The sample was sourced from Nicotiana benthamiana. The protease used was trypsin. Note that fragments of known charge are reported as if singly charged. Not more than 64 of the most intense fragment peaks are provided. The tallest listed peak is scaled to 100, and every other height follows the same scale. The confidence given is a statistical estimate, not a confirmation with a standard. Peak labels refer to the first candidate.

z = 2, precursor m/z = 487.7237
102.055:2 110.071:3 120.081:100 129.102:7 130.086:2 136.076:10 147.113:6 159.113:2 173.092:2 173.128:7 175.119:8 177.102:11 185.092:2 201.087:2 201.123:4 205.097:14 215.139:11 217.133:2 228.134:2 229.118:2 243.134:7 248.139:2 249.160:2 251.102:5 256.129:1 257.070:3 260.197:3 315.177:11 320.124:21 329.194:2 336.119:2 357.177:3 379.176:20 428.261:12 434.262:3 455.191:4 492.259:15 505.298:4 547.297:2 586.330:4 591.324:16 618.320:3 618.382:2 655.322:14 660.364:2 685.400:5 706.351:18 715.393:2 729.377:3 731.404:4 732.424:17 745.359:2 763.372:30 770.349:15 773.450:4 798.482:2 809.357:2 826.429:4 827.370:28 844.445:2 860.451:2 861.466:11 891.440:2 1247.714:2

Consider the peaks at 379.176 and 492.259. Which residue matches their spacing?
Observed difference: 113.083. Matching residue: leucine or isoleucine (L/I). Residue mass: 113.084.

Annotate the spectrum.
y1 +R	175.119
y3 +GM[+15.9949]	379.176
y4 +L	492.259
y5 +Y	655.322
y6 +D	770.349
y7 +G	827.370
b2 +FG	205.097
b3 +D	320.124
y3-64	315.177
y4-64	428.261
y5-64	591.324
y6-64	706.351
y7-64	763.372
y7-18	809.357
a2	177.102
internal-GDY	336.119
immonium F	120.081
immonium Y	136.076

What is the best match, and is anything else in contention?
FGDYLGM[+15.9949]R
Certainty: very strong

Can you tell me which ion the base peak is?
The m/z 120.081 peak is immonium F, meaning the immonium ion of phenylalanine.

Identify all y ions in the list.
y1, y3, y4, y5, y6 and y7.